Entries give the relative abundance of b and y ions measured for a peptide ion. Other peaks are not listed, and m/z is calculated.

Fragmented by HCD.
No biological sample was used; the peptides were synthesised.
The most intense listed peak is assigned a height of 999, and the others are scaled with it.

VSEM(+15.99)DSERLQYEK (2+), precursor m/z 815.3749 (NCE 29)
147.1128	830	y1
187.1077	226	b2
276.1554	590	y2
316.1503	174	b3
439.2187	796	y3
463.1857	61	b4
526.7722	246	y8^2
567.2773	240	y4
578.2126	82	b5
596.2692	317	b10^2
657.8033	236	y10^2
677.8008	140	b11^2
680.3614	162	y5
722.3246	451	y11^2
742.3221	60	b12^2
765.8407	999	y12^2
836.4625	331	y6
950.3884	237	b8
965.5051	173	y7
1052.5371	636	y8
1063.4724	251	b9
1167.5641	539	y9
1191.5310	598	b10
1314.5995	275	y10
1354.5944	295	b11
1443.6421	51	y11
1483.6370	355	b12

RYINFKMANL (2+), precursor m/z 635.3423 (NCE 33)
132.1019	225	y1
246.1448	229	y2
433.2558	120	b3
477.2549	471	b7^2
512.7735	380	b8^2
547.2987	494	b4
694.3671	999	b5
822.4621	769	b6
953.5026	362	b7

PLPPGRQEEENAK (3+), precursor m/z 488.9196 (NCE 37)
147.1128	506	y1
211.1441	300	b2
218.1499	199	y2
530.7545	87	y9^2
579.2809	999	y10^2
627.8073	731	y11^2
684.3493	85	y12^2
1157.5546	224	y10

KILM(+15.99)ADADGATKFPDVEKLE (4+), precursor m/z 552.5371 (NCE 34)
148.0604	999	y1
242.1863	356	b2
251.6565	205	b4^2
261.1445	203	y2
287.1751	49	b5^2
344.6885	204	b6^2
355.2704	437	b3
389.2395	531	y3
415.2187	289	y7^2
445.2381	50	y12^3
488.7529	205	y8^2
502.3058	368	b4
518.2820	275	y4
552.2737	623	b11^2
552.8004	538	y9^2
569.2808	242	y16^3
573.3429	255	b5
603.3243	572	y10^2
617.3505	197	y5
638.8428	176	y11^2
667.3535	389	y12^2
688.3698	650	b6
689.8554	72	b13^2
724.8670	220	y13^2
732.3774	129	y6
738.3818	90	b14^2
829.4302	810	y7
874.4339	76	b8
931.4553	134	b9
976.4986	297	y8
1002.4924	75	b10

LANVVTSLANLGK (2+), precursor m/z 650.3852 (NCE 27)
147.1128	128	y1
185.1284	276	b2
204.1343	103	y2
299.1714	583	b3
398.2398	526	b4
431.2613	60	y4
497.3082	149	b5
502.2984	87	y5
615.3824	67	y6
702.4145	221	y7
803.4622	970	y8
902.5306	999	y9
1001.5990	190	y10
1115.6418	149	y11
1186.6790	61	y12

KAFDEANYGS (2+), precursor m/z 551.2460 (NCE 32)
106.0499	287	y1
163.0713	388	y2
200.1394	50	b2
326.1347	81	y3
331.6609	27	b6^2
347.2078	83	b3
388.6823	46	b7^2
462.2347	116	b4
470.2140	47	b8^2
591.2773	194	b5
662.3144	284	b6
776.3574	999	b7
939.4207	217	b8
996.4421	73	b9